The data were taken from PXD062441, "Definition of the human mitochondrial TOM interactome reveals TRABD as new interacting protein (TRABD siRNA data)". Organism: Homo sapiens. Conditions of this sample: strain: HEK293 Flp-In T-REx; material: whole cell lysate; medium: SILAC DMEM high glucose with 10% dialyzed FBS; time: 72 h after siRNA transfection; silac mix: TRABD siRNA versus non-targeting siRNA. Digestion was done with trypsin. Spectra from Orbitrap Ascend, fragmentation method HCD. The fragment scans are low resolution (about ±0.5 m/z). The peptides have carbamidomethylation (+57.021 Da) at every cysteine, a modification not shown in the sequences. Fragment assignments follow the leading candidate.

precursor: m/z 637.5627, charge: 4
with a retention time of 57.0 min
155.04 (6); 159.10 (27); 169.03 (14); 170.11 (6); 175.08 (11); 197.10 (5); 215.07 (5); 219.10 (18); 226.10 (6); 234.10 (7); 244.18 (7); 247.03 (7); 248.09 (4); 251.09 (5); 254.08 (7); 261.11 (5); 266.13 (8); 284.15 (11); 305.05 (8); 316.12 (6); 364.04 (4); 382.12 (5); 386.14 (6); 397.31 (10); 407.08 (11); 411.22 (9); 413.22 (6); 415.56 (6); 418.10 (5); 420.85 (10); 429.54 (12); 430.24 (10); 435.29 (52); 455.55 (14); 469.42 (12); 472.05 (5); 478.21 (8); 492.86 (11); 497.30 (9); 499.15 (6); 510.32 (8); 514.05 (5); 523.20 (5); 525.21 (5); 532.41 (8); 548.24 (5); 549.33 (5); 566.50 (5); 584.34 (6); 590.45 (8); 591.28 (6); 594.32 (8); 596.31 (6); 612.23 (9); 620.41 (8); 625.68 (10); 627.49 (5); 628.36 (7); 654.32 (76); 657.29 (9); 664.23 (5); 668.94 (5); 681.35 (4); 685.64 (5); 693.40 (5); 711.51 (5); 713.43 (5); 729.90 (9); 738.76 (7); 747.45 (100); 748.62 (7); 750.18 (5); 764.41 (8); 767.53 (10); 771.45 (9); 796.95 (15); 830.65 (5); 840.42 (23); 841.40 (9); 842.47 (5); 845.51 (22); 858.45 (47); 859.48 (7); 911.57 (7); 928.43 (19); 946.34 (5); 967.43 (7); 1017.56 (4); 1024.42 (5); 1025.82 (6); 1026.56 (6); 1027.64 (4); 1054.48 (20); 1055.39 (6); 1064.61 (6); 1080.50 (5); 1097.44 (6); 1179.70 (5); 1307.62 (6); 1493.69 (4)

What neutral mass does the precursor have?
Neutral mass: 2546.222 Da; formula: (m/z − 1.00728) × 4.

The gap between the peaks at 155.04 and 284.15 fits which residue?
The gap equals 129.11 and corresponds to glutamate (E), which has a residue mass of 129.04.

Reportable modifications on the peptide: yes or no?
Yes, as follows: a heavy SILAC label on K14 and a heavy SILAC label on K21.

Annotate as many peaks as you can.
155.04 y1, 284.15 y2, 397.31 y3, 510.32 y4, 928.43 y7, 1064.61 y8, 1179.70 y9, 1307.62 y11, 654.32 y11^2, 1493.69 y12, 747.45 y12^2, 796.95 y13^2, 845.51 y14^2, 247.03 b2, 497.30 b4, 657.29 b5, 771.45 b6, 386.14 b6^2, 858.45 b7, 429.54 b7^2, 478.21 b8^2, 1054.48 b9, 594.32 b15^3, 266.13 y2-H2O, 840.42 b7-H2O, 420.85 b7-H2O^2, 219.10 a2, 612.23 b10-NH3^2 or b10-H2O^2, 159.10 imm W, 859.48 b7 isotope, 1055.39 b9 isotope

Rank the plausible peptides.
FVIHCNSPVWGADK[Label:13C(6)15N(2)]CEELLEK[Label:13C(6)15N(2)]
Reliability: secure

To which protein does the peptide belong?
Core histone macro-H2A.1 (MACROH2A1, O75367), residues 269 to 289.